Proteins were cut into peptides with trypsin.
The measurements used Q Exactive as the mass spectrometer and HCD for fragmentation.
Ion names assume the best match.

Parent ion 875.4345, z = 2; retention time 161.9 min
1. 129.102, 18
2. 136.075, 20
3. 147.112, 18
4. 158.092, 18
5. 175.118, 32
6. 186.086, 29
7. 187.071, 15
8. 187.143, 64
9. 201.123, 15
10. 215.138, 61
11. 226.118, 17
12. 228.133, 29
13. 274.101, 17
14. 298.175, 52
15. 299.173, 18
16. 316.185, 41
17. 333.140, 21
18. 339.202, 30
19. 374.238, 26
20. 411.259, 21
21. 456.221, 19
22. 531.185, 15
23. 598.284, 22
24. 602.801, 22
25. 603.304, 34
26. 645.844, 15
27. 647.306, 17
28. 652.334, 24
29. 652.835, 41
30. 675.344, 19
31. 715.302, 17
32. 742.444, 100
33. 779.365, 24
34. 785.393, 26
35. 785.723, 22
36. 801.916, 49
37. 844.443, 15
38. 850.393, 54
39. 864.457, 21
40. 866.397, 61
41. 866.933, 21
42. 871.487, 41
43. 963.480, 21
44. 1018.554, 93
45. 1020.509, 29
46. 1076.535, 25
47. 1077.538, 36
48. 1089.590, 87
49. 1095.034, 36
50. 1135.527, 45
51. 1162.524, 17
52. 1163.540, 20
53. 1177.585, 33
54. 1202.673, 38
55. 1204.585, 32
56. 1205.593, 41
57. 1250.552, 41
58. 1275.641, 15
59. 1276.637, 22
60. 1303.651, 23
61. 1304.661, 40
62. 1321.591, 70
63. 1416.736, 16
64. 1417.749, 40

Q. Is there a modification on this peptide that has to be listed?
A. Yes - deamidation on N7.

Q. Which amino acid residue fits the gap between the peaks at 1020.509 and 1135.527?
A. The separation is 115.018, consistent with asparagine (N) with deamidation at residue mass 115.027.

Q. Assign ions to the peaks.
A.
ion	m/z
y1-H2O	129.10
y1	147.11
a2	187.14
b2	215.14
GIG internal	228.13
b3-H2O	298.18
b3	316.19
b4-H2O	411.26
y8	850.39
y9	963.48
y10	1020.51
y11	1135.53
y12	1250.55
y13	1321.59

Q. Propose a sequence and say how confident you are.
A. TLTIADN[Deamidated]GIGMTADEVK (0.99)

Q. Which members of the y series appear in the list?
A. y1, y8, y9, y10, y11, y12 and y13.

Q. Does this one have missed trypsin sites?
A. It has none.

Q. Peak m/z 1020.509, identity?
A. What appears at m/z 1020.509 is y10, namely the last 10 residues (GIGMTADEVK), charge 1+.